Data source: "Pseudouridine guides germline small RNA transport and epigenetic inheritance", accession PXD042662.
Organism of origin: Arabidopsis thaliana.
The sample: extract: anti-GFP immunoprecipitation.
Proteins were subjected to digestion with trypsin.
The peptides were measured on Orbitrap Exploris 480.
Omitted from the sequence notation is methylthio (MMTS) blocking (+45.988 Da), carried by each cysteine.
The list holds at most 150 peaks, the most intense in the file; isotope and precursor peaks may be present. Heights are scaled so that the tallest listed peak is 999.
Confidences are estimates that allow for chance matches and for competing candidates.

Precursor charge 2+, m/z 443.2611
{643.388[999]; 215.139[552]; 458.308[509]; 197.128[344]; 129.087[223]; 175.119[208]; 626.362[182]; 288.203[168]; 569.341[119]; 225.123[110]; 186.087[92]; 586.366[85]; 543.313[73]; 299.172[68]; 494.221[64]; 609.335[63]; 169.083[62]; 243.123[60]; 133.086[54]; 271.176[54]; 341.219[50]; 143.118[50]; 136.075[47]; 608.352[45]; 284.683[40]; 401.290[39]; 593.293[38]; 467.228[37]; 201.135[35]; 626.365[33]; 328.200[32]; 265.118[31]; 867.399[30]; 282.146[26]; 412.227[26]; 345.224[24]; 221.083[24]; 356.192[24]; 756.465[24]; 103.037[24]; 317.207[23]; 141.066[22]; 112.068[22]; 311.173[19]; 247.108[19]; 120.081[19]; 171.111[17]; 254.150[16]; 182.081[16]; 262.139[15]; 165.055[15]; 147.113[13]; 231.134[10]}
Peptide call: EIGQGIIR [almost certain]
PTMs: none | Calculated monoisotopic mass: 884.5080 Da | Share of listed intensity explained: 67% | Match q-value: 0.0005
Explained peaks: internal IG-CO = 143.118, internal IG = 171.111, y1 = 175.119, internal GQ = 186.087, a2 = 215.139, b2-H2O = 225.123, y2-NH3 = 271.176, b3-H2O = 282.146, y2 = 288.203, internal IGQ = 299.172, internal IGQG = 356.192, y3 = 401.290, y4 = 458.308, b5-H2O = 467.228, y5-NH3 = 569.341, y5 = 586.366, y6-NH3 = 626.362, y6 = 643.388, y7 = 756.465